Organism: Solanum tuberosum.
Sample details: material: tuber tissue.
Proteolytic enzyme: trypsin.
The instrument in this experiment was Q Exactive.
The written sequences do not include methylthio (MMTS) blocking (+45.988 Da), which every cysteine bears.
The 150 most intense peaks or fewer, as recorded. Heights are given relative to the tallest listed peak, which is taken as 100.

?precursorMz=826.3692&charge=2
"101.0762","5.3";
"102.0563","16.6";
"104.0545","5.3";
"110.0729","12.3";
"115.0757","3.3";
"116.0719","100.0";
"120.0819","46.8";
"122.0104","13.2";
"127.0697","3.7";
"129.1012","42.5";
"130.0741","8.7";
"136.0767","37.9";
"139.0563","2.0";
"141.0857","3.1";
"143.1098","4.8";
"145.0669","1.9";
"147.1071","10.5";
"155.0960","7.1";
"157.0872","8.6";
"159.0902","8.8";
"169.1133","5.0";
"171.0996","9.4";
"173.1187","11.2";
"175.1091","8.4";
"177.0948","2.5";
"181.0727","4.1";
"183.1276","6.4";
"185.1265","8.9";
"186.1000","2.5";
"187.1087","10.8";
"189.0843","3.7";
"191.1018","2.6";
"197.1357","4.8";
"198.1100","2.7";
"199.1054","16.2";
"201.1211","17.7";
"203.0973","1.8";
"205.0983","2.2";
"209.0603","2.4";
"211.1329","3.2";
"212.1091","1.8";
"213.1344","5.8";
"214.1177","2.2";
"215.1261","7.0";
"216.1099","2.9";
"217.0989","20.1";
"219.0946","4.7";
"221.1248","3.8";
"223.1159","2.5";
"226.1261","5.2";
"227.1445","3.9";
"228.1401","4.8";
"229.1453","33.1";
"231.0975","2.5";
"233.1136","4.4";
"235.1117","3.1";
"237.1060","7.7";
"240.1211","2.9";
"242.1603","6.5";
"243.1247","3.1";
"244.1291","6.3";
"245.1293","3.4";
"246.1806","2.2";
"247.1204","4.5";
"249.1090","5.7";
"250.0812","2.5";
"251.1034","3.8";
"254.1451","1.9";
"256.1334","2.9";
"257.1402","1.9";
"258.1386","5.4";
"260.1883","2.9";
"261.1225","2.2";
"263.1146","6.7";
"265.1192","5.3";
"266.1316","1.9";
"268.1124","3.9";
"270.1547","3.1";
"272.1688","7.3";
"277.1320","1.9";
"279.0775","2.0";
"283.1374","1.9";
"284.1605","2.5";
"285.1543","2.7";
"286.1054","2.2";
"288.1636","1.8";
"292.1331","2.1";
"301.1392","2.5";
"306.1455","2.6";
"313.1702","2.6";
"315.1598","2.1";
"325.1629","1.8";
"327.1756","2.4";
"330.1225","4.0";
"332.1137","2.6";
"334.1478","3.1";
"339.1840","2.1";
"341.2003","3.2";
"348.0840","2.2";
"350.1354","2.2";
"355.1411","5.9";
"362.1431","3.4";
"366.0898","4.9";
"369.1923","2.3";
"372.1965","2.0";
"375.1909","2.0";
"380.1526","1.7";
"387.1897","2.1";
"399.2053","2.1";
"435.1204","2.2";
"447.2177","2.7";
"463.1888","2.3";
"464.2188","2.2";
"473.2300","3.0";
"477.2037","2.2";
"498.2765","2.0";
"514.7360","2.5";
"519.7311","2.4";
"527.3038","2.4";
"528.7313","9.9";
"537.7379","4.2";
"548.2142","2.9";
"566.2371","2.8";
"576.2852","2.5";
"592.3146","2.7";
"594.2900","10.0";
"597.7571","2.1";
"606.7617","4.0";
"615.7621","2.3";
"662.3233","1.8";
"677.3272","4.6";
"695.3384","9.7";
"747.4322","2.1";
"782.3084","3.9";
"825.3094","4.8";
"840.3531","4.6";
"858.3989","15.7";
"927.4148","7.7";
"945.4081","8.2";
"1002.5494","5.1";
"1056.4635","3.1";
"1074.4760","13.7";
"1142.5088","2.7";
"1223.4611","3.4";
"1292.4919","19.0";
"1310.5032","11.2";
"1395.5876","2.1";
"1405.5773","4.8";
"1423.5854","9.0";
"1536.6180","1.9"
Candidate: KSSSGFTYSECSLLP (99%)
Calculated monoisotopic mass: 1650.7269 Da
Share of listed intensity explained: 38%
Bonds covered: 9 of 14
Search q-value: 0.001
Order not fixed by the main ion series: K1-G5, S9-E10
Fragment ions:
m/z 116.0719: y1
m/z 447.2177: b5
m/z 594.2900: b6
m/z 695.3384: b7
m/z 858.3989: b8
m/z 1074.4760: b10
m/z 537.7379: b10 2+
m/z 1223.4611: b11
m/z 1310.5032: b12
m/z 1423.5854: b13
m/z 199.1054: b2-NH3
m/z 285.1543: b3-H2O
m/z 576.2852: b6-H2O
m/z 677.3272: b7-H2O
m/z 927.4148: b9-H2O
m/z 464.2188: b9-H2O 2+
m/z 1056.4635: b10-H2O
m/z 528.7313: b10-H2O 2+
m/z 1292.4919: b12-H2O
m/z 1405.5773: b13-H2O
m/z 1395.5876: a13
m/z 306.1455: int GFT
m/z 102.0563: imm(E)
m/z 120.0819: imm(F)
m/z 136.0767: imm(Y)